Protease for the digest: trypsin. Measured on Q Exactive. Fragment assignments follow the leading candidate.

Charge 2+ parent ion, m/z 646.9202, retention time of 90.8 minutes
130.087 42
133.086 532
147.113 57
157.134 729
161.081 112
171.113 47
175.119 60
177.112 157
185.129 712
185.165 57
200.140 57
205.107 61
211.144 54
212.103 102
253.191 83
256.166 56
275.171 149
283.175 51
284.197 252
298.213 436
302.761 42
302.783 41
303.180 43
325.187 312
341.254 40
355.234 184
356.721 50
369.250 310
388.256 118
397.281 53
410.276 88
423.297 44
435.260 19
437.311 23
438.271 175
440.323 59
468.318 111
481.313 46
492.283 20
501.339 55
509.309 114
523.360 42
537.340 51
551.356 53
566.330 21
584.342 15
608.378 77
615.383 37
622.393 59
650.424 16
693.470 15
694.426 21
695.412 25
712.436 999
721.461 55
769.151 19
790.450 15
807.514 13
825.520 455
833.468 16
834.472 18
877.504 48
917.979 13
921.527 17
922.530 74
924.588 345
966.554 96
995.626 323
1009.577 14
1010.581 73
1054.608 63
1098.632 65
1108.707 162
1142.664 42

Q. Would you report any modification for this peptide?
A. Negative.

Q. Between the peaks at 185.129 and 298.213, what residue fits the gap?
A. The observed gap, 113.084, agrees with the residue mass of leucine or isoleucine (L/I), 113.084.

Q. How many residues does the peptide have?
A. Residues: 13.

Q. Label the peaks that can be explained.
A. 147.113 is y1 | 275.171 is y3 | 388.256 is y4 | 501.339 is y5 | 615.383 is y6 | 712.436 is y7 | 356.721 is y7++ | 825.520 is y8 | 924.588 is y9 | 995.626 is y10 | 1108.707 is y11 | 185.129 is b2 | 298.213 is b3 | 369.250 is b4 | 468.318 is b5 | 130.087 is y1-NH3 | 695.412 is y7-NH3 | 157.134 is a2 | 341.254 is a4 | 440.323 is a5 | 171.113 is int AV | 211.144 is int LP | 212.103 is int PN | 284.197 is int LAV | 325.187 is int LPN | 355.234 is int LIAG | 397.281 is int ILAV | 438.271 is int LPNL | 509.309 is int PNLIA | 566.330 is int PNLIAG

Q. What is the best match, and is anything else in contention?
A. AILAVLPNLIAGK, probability 99%

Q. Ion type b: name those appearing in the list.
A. b2, b3, b4 and b5.

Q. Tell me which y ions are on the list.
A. y1, y3, y4, y5, y6, y7, y8, y9, y10 and y11.

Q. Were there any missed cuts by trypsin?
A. It has none.